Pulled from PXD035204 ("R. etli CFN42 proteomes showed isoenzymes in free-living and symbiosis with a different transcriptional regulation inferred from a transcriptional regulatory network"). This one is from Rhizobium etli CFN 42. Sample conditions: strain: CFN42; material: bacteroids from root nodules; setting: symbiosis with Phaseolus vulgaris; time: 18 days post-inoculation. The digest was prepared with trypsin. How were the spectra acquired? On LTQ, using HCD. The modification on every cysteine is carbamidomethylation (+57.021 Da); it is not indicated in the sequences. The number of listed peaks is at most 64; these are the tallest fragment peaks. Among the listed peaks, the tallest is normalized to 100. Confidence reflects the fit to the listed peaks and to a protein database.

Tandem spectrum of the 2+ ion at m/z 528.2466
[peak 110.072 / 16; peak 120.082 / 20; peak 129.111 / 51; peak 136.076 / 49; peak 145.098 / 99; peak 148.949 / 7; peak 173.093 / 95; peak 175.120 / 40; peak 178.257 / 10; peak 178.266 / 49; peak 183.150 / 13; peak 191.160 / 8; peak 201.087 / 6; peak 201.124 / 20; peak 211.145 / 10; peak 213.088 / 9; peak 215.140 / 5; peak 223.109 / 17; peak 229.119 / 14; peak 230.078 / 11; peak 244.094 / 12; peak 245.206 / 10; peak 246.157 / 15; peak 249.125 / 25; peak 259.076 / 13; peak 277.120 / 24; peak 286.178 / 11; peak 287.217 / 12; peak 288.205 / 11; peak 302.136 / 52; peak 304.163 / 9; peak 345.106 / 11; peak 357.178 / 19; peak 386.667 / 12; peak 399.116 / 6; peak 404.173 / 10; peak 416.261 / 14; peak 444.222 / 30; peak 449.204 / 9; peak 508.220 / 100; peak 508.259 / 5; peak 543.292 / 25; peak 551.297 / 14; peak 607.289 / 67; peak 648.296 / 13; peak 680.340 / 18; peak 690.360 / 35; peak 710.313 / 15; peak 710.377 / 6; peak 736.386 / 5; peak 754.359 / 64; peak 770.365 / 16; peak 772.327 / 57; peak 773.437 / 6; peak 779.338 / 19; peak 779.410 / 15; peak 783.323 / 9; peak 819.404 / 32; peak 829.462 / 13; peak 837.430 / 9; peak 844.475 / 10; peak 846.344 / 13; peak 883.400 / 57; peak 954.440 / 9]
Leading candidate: TAEFVGM(+15.99)ER, 0.99
Bond coverage: 7 of 8; Organism: Rhizobium etli; Measured neutral mass: 1054.479 Da; Order not fixed by the main ion series: G6-M7
What each peak is: 120.082 immonium F; 145.098 a2; 173.093 b2; 175.120 y1; 201.087 internal-AE; 249.125 internal-EF-CO; 277.120 internal-EF; 302.136 b3; 304.163 y2; 444.222 y4-CH4SO; 449.204 b4; 508.220 y4; 543.292 y5-CH4SO; 607.289 y5; 690.360 y6-CH4SO; 754.359 y6; 819.404 y7-CH4SO; 883.400 y7; 954.440 y8